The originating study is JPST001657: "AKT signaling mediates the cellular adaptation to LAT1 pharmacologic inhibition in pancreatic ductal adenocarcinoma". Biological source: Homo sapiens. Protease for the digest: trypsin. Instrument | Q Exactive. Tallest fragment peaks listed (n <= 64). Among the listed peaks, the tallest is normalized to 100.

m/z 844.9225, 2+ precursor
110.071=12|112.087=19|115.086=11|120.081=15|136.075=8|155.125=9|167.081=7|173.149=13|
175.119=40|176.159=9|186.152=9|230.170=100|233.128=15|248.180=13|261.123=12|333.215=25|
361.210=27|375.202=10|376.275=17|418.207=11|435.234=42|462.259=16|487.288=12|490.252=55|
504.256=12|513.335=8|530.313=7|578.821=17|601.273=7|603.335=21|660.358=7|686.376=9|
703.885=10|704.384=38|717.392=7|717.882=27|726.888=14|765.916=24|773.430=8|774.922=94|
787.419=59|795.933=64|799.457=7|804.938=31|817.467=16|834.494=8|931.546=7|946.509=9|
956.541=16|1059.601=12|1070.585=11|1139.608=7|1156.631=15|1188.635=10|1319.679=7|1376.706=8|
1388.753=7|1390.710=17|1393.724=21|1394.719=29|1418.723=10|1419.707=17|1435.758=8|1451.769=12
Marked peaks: 112.087 (immonium R-17); 136.075 (immonium Y); 175.119 (y1); 230.170 (tag ion); 333.215 (a1); 361.210 (b1); 418.207 (y3-17); 435.234 (y3); 462.259 (a2); 487.288 (b6^2); 490.252 (b2); 504.256 (y4-98); 578.821 (b8-98^2); 603.335 (b3); 686.376 (b4-18); 704.384 (b4); 795.933 (precursor-98^2); 799.457 (b5-18); 817.467 (b5); 956.541 (b6-17); 1070.585 (b7-17); 1156.631 (b8-98)
Leading candidate: [TMT6plex]-MEITIRNS[Phospho]PYR (confident, 99%)
Formula: C67[13C]4H119N19[15N]O23PS | Theoretical neutral mass: 1687.8320 Da | Error: -0.9 ppm | Matched intensity: 47% | Bond coverage: 8 of 10 | Residues whose order the peaks leave open: N7-S8, P9-Y10